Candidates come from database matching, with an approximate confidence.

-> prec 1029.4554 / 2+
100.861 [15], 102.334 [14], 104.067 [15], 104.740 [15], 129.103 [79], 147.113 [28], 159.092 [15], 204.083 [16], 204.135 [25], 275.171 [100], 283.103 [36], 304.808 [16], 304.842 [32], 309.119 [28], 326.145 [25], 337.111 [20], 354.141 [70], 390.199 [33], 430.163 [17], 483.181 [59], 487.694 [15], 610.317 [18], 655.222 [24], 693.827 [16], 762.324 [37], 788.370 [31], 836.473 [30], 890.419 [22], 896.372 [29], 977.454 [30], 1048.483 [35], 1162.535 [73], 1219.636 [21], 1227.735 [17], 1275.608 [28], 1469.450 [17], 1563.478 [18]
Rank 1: [Gln->pyro-Glu]-QNGAEGDQINASKNEEDAGK [0.99]
Modified residues: cyclisation to pyroglutamate on the N-terminus; Calculated monoisotopic mass: 2056.8934 Da; Mass error: +1.4 ppm; Explained intensity: 72%; Bonds covered: 14 of 19; Protein match: Heterogeneous nuclear ribonucleoprotein A/B (HNRNPAB, Q99729); Position in protein: 51-70; Neutral mass: 2056.896 Da; Residues whose order the peaks leave open: Q1-G3, G6-D7, N14-E16
Annotated peaks: {"129.103": "y1-H2O", "147.113": "y1", "204.135": "y2", "275.171": "y3", "283.103": "b3", "326.145": "a4", "337.111": "b4-NH3", "354.141": "b4", "390.199": "y4", "483.181": "b5", "655.222": "b7", "693.827": "y13-NH3^2+", "762.324": "y7", "788.370": "y15^2+", "890.419": "y8", "896.372": "b9", "977.454": "y9", "1048.483": "y10", "1162.535": "y11", "1275.608": "y12"}

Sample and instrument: This sample is of Homo sapiens origin. Sample conditions: material: liver tissue; method: LC-MS/MS, Q Exactive HF. Fragmented by HCD.